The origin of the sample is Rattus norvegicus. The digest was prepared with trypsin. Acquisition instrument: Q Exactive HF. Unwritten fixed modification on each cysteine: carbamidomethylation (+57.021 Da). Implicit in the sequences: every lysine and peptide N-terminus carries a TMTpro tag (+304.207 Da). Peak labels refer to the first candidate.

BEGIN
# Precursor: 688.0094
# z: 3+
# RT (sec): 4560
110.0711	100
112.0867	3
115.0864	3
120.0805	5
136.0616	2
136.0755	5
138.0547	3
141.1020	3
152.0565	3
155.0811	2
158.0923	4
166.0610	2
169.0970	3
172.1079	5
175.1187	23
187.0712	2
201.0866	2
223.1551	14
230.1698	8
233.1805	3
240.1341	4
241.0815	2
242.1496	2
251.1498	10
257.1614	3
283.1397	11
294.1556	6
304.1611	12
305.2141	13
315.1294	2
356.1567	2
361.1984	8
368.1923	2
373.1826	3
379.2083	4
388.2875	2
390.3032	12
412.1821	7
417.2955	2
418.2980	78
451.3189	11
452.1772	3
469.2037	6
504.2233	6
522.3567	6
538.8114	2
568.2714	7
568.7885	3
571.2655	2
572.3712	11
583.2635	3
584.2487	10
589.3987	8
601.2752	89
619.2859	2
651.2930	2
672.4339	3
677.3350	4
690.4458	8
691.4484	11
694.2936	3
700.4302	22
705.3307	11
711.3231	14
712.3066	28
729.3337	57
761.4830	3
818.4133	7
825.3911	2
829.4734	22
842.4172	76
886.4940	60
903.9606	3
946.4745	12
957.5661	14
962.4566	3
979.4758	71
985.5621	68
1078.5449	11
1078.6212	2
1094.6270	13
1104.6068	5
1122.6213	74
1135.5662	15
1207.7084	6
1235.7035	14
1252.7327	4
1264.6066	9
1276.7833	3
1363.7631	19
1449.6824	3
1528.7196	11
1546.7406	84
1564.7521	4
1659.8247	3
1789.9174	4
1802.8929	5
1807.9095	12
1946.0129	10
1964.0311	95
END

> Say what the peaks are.
175.1187 = y1 +R | 304.1611 = y2 +E | 418.2980 = b1 +L | 572.3712 = b3 +PG | 700.4302 = b4 +Q | 829.4734 = b5 +E | 886.4940 = b6 +G | 985.5621 = b7 +V | 1122.6213 = b8 +H | 1235.7035 = b9 +I | 1363.7631 = b10 +Q | 158.0923 = y1-NH3 | 373.1826 = y3-H3PO4 | 504.2233 = y4-H3PO4 | 601.2752 = y5-H3PO4 | 729.3337 = y6-H3PO4 | 842.4172 = y7-H3PO4 | 979.4758 = y8-H3PO4 | 1078.5449 = y9-H3PO4 | 1135.5662 = y10-H3PO4 | 1264.6066 = y11-H3PO4 | 1449.6824 = y13-H3PO4 | 1546.7406 = y14-H3PO4 | 1104.6068 = b8-H2O | 1789.9174 = b14-H3PO4 | 390.3032 = a1 | 672.4339 = a4 | 957.5661 = a7 | 1094.6270 = a8 | 1207.7084 = a9 | 155.0811 = PG internal | 187.0712 = EG internal | 223.1551 = HI-CO internal | 242.1496 = IQ internal | 251.1498 = HI internal | 283.1397 = PGQ internal | 294.1556 = GVH internal | 315.1294 = GQE internal | 379.2083 = HIQ internal | 412.1821 = PGQE internal | 469.2037 = PGQEG internal | 568.2714 = PGQEGV internal | 110.0711 = H immonium | 112.0867 = R-NH3 immonium | 305.2141 = whole tag

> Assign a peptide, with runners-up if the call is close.
LPGQEGVHIQPMS[Phospho]ER, 99%

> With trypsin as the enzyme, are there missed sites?
None were missed.

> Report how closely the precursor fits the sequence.
That is an error of +1.2 ppm, since the calculated m/z is 688.0086.

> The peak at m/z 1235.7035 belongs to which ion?
m/z 1235.7035 is due to b9, that is, the first 9 residues (LPGQEGVHI), charge 1+.